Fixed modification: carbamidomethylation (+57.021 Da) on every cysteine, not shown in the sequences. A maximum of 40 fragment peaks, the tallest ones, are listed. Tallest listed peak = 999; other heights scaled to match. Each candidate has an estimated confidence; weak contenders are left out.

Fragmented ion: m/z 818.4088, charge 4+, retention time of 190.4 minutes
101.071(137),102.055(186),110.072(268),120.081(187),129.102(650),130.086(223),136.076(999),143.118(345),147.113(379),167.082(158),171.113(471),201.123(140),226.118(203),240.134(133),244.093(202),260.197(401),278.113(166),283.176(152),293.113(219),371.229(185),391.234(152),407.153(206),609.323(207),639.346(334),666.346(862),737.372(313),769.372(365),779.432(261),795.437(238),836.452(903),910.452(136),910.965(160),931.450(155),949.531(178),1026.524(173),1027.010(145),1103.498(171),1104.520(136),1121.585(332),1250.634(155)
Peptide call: LGLDQKAS[+79.9663]PQTPGKENIYEGDLGLGGYELK, probability 0.75; or LGLDQKASPQT[+79.9663]PGKENIYEGDLGLGGYELK, probability 0.15
The doubt is over which residue is modified.
Organism: Homo sapiens | Measured neutral mass: 3269.606 Da
Interpreted peaks (first sequence): imm Q = 101.071 | imm E = 102.055 | y_1-H2O = 129.102 | y_1-NH3 = 130.086 | imm Y = 136.076 | a_2 = 143.118 | y_1 = 147.113 | b_2 = 171.113 | int. PQ = 226.118 | int. DQ = 244.093 | y_2 = 260.197 | int. GGY = 278.113 | int. PGK = 283.176 | int. YE = 293.113 | y_3-H2O = 371.229 | int. GGYE = 407.153 | y_5 = 609.323 | int. PGKENI = 639.346 | y_6 = 666.346 | y_7 = 779.432 | b_8-H3PO4 = 795.437 | y_8 = 836.452 | y_9 = 949.531 | y_19²⁺ = 1026.524 | y_11 = 1121.585 | y_12 = 1250.634

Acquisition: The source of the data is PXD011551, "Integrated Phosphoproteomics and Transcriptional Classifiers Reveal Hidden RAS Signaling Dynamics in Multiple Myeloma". The sample originates from Homo sapiens. Conditions of this sample: health: multiple myeloma; strain: MM.1S; extract: phosphopeptide enrichment (Fe3+-IMAC). Protease used: trypsin. Tandem mass spectra were obtained on Q Exactive Plus by means of HCD fragmentation.